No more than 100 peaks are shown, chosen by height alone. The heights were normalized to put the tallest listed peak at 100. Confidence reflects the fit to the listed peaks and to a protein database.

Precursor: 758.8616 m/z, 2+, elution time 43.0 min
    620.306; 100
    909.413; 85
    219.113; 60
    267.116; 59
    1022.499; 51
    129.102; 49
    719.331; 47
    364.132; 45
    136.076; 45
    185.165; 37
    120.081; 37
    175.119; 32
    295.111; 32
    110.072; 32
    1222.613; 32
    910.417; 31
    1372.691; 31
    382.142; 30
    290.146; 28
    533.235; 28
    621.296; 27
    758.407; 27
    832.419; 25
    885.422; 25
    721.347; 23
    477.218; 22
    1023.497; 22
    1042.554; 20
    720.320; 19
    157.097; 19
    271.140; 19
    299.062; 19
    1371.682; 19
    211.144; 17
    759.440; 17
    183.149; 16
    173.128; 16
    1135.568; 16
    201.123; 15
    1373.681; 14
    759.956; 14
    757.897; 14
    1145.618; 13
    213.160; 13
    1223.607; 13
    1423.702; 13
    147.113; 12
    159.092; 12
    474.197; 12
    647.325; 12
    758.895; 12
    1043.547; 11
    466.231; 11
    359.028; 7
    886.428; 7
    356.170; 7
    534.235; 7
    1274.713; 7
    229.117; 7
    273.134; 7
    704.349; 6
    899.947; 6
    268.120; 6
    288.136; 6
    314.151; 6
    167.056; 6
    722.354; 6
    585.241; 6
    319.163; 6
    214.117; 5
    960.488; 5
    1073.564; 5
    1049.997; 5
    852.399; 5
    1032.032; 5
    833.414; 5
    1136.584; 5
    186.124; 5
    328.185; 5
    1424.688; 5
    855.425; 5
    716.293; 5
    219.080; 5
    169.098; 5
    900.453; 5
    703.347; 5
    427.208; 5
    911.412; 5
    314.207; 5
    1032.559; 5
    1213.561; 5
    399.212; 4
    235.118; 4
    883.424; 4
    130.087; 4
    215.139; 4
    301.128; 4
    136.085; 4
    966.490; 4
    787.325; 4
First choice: YMSILGMTPGFGDK
Conf.: very high
Formula: C68H105N15O20S2; Calculated monoisotopic mass: 1515.7102 Da; Cleavages seen: 10 of 13; Protein match: Glutamate dehydrogenase 1, mitochondrial (GLUD1, P00367); Protein's organism: Homo sapiens; Order not fixed by the main ion series: Y1-M2, P9-G10, G12-D13
Annotation: 147.113 y1, 319.163 y3, 466.231 y4, 620.306 y6, 721.347 y7, 852.399 y8, 909.413 y9, 1022.499 y10, 1135.568 y11, 1222.613 y12, 295.111 b2, 382.142 b3, 129.102 y1-H2O, 130.087 y1-NH3, 703.347 y7-H2O, 364.132 b3-H2O, 477.218 b4-H2O, 647.325 b6-H2O, 267.116 a2, 173.128 internal-SI-CO, 201.123 internal-SI, 219.080 internal-MS, 314.207 internal-SIL, 474.197 internal-PGFGD, 120.081 imm F, 136.076 imm Y, 268.120 a2 iso1, 722.354 y7 iso1, 910.417 y9 iso1, 1023.497 y10 iso1, 1223.607 y12 iso1

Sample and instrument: Taxon: Homo sapiens. The sample: run type: fraction series; strain: Hep3B; material: cells; health: hepatocellular carcinoma; method: Q Exactive, data-dependent LC-MS/MS; fraction: fraction 17. Peptides were fragmented with HCD.